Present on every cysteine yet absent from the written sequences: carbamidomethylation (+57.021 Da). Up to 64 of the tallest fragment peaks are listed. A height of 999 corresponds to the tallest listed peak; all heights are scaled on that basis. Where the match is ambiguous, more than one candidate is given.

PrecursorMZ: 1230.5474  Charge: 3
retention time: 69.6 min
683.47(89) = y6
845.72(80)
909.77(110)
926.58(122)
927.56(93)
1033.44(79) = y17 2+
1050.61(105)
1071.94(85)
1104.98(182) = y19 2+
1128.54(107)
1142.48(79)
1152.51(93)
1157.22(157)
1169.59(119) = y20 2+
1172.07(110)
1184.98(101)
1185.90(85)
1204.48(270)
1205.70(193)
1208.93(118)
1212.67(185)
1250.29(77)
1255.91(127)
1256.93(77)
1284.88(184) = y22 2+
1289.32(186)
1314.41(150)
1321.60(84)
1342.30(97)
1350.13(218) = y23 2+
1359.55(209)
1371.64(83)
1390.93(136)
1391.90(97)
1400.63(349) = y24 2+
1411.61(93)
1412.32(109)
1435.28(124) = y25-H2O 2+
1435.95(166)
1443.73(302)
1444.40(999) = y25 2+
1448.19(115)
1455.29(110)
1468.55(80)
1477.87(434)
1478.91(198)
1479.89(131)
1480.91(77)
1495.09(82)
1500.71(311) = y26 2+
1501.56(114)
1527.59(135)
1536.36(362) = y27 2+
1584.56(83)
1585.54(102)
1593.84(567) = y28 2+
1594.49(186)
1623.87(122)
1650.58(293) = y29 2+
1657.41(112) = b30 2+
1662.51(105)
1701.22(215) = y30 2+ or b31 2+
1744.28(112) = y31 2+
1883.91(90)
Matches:
1) NSSTIDALSTMVMEGSM(ox)VKVISWYDN(deam)ESGYSNR with an M+1 precursor [65%]
2) N(deam)SSTIDALSTMVMEGSM(ox)VKVISWYDN(deam)ESGYSNR [15%]
3) something else [20%]
The extra dalton could be deamidation or an isotope peak.
Protein: Glyceraldehyde-3-phosphate dehydrogenase 1 (gapA, P09124); Residues: 290-322; Observed mass: 3688.620 Da (M+1 peak)

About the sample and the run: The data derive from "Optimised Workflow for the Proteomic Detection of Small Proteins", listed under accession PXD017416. Species of origin: Bacillus subtilis subsp. subtilis str. 168. Experimental condition: strain: 168 trp+; material: cells (intracellular proteins); extract: Arg-C digest; method: LTQ Orbitrap Elite, CID. Fragmentation method: CID. The fragment scans are low resolution (about ±0.5 m/z).